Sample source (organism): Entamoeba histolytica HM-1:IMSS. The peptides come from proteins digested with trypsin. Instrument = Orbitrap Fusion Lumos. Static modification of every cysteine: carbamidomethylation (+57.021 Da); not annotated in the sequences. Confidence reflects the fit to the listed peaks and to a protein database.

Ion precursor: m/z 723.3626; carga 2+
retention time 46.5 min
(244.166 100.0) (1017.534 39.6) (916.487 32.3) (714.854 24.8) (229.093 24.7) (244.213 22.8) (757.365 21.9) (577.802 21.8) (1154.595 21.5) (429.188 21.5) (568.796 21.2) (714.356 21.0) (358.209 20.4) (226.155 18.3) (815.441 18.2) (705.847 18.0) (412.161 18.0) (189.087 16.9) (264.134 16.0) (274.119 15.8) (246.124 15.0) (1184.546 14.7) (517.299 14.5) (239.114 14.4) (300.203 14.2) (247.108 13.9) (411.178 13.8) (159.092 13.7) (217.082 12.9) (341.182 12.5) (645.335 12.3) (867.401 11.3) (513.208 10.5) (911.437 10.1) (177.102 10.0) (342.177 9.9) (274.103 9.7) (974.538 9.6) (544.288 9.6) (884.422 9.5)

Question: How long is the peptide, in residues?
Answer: Its length is 12 residues.

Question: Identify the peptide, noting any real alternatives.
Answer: QYHTTGLTWNPK (almost certain)

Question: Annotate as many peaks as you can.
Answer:
y2+	244.17
y9+	1017.53
y8+	916.49
prec-NH3++	714.85
y10++	577.80
y10+	1154.60
b3+	429.19
y10-H2O++	568.80
prec-H2O++	714.36
y3+	358.21
y2-H2O+	226.16
y7+	815.44
b3-NH3+	412.16
a2+	264.13
b2-H2O+	274.12
b10-H2O+	1184.55
int(HT)	239.11
b3-H2O+	411.18
imm(W)	159.09
y3-NH3+	341.18
y5+	645.34
b4-NH3+	513.21
y4+	544.29
b8-H2O+	884.42

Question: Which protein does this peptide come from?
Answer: Adenylyl cyclase-associated protein (EHI_136150, C4M295), residues 209 to 220.